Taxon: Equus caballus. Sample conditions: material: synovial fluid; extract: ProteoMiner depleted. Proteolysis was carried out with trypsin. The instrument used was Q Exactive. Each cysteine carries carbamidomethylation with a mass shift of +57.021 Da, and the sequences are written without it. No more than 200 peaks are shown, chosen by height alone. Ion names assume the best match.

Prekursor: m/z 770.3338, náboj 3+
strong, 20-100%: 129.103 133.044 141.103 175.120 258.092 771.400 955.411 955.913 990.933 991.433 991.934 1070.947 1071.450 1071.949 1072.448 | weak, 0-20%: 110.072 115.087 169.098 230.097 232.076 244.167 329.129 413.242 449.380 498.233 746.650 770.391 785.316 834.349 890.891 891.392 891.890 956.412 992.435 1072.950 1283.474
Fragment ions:
| m/z | ion |
|---|---|
| 133.04 | C(cam) immonium |
| 141.10 | a2 |
| 169.10 | b2 |
| 175.12 | y1 |
| 230.10 | PC-CO internal |
| 232.08 | CA internal |
| 258.09 | PC internal |
| 329.13 | b3 |
| 413.24 | AELV internal |
| 746.65 | y19^3 |
| 834.35 | y14^2 |
| 890.89 | y15^2 |
| 891.39 | y15^2+i |
| 891.89 | y15^2+2i |
| 955.41 | y16^2 |
| 955.91 | y16^2+i |
| 956.41 | y16^2+2i |
| 990.93 | y17^2 |
| 991.43 | y17^2+i |
| 991.93 | y17^2+2i |
| 992.44 | y17^2+3i |
| 1070.95 | y18^2 |
| 1071.45 | y18^2+i |
| 1071.95 | y18^2+2i |
| 1072.45 | y18^2+3i |
| 1283.47 | y11 |
Leading candidate: APCAELVREPGCGCCSVCAR
Est. probability: 90%
Precursor error: +6.8 ppm
Matched intensity: 73%
Cleavages seen: 8 of 19
Precursor neutral mass: 2307.980 Da